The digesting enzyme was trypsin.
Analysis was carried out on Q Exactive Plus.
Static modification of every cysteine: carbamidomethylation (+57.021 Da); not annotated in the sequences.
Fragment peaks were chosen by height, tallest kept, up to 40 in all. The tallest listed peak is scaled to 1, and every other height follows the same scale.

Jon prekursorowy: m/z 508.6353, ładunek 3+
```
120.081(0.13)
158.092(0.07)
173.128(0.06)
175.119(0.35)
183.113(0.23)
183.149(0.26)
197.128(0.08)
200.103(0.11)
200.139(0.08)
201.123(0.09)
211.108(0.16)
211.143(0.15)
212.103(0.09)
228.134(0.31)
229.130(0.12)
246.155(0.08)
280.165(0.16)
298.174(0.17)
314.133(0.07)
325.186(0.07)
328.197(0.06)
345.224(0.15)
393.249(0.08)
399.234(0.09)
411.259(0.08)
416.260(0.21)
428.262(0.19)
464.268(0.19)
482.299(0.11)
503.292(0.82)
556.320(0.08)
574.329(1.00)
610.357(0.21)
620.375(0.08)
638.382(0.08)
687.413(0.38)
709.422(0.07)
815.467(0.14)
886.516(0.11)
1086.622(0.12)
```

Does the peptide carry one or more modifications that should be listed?
Nope.

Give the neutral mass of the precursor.
Subtract 1.00728 from the m/z and multiply the result by 3: 1522.884 Da.

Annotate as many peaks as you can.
{"574.329": "y6", "503.292": "y5", "687.413": "y7", "175.119": "y1", "228.134": "b2", "183.149": "PL-CO internal", "183.113": "LS-H2O internal", "610.357": "PLSLAQ internal", "416.260": "y4", "298.174": "PLS internal", "280.165": "PLS-H2O internal", "211.108": "b2-NH3", "211.143": "PL internal", "345.224": "y3", "815.467": "y8", "1086.622": "y11", "229.130": "y2-NH3", "482.299": "PLSLA internal", "200.103": "AQ internal", "886.516": "y9", "201.123": "LS internal", "212.103": "NP internal", "399.234": "y4-NH3", "638.382": "b6", "620.375": "b6-H2O", "556.320": "y6-H2O", "411.259": "PLSL internal", "200.139": "a2", "246.155": "y2", "709.422": "b7", "158.092": "y1-NH3", "325.186": "b3", "328.197": "y3-NH3", "173.128": "LS-CO internal"}

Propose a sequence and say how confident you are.
LNPLSLAQIASAVAR (almost certain)

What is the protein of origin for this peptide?
PSD13 N-terminal domain-containing protein (PTTT1_LOCUS53481, A0A8J9T7K4), residues 87 to 101.